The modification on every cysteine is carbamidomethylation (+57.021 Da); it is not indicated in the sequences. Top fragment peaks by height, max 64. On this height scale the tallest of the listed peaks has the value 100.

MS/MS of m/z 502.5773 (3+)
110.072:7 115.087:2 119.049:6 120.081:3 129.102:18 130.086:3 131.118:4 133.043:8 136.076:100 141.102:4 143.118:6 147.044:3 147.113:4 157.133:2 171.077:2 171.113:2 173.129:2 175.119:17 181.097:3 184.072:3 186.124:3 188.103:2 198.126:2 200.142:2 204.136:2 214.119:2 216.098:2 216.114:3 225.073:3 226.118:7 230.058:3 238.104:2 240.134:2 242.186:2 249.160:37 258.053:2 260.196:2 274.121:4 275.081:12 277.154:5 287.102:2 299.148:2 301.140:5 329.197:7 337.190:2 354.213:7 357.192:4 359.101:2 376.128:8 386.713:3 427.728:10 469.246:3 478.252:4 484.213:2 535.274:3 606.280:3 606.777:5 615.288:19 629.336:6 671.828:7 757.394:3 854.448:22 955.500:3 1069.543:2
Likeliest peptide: YLCNTPQKPNDR - near certain
Calculated mass: 1504.7093 Da; Precursor error: +0.5 ppm; Matched intensity: 71%; Backbone bonds with an ion: 8 of 11; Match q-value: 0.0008; Observed mass: 1504.710 Da; Stretches of unproven order: K8-D11
Ions assigned: immonium C(cam) (133.043), immonium Y (136.076), y1 (175.119), internal-NT-CO (188.103), internal-PQ-CO (198.126), internal-NT (216.098), internal-PQ (226.118), a2 (249.160), internal-LC (274.121), internal-CN (275.081), b2 (277.154), internal-PQK (354.213), internal-CNT (376.128), y7²⁺ (427.728), y8-H2O²⁺ (469.246), y8²⁺ (478.252), y4-NH3 (484.213), y9²⁺ (535.274), y10-H2O²⁺ (606.280), y10-NH3²⁺ (606.777), y10²⁺ (615.288), y5 (629.336), y11²⁺ (671.828), y6 (757.394), y7 (854.448), y8 (955.500), y9 (1069.543)

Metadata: Digestion enzyme: trypsin. Fragmentation = HCD.